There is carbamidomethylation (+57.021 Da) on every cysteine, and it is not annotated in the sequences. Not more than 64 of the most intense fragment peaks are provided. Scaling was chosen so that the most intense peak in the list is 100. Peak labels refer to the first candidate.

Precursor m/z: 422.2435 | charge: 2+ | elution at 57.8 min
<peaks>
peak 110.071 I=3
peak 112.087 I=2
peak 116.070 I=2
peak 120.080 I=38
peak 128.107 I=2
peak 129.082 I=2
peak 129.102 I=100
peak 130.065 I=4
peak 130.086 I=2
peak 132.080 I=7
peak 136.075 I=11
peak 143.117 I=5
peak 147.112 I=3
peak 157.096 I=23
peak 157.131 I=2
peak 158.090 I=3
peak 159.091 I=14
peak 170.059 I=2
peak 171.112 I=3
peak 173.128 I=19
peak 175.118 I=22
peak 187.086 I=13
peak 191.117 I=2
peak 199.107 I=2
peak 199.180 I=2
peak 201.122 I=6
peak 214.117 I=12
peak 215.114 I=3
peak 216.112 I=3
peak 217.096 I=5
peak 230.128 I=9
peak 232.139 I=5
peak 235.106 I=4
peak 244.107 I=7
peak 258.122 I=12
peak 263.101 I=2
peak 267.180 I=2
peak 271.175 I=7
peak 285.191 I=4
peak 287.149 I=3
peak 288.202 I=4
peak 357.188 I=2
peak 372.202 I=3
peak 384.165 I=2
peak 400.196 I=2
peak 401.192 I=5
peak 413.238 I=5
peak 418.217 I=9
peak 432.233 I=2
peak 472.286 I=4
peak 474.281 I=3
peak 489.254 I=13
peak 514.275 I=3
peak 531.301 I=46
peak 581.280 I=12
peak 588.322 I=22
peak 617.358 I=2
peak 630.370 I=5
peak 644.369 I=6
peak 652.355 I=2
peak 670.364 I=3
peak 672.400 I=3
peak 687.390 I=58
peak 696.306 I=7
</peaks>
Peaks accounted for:
  175.118 y1+
  288.202 y2+
  474.281 y3+
  531.301 y4+
  630.370 y5+
  687.390 y6+
  157.096 b2+
  214.117 b3+
  158.090 y1-NH3+
  271.175 y2-NH3+
  514.275 y4-NH3+
  670.364 y6-NH3+
  129.102 a2+
  413.238 precursor-H2O++
  216.112 int. GW-CO
  244.107 int. GW
  357.188 int. GWL
  400.196 int. GVGW
  112.087 R-NH3 immonium
  159.091 W immonium
Top hit: GVGVGWLR, 50% / GVGVGWIR, 50%
Observed mass: 842.472 Da

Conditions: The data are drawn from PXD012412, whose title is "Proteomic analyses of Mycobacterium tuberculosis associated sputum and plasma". Species listed for the study: Mycobacterium tuberculosis and Homo sapiens. Sample details: extract: FASP tryptic digest. Digest: trypsin. Which instrument and fragmentation? Q Exactive and HCD.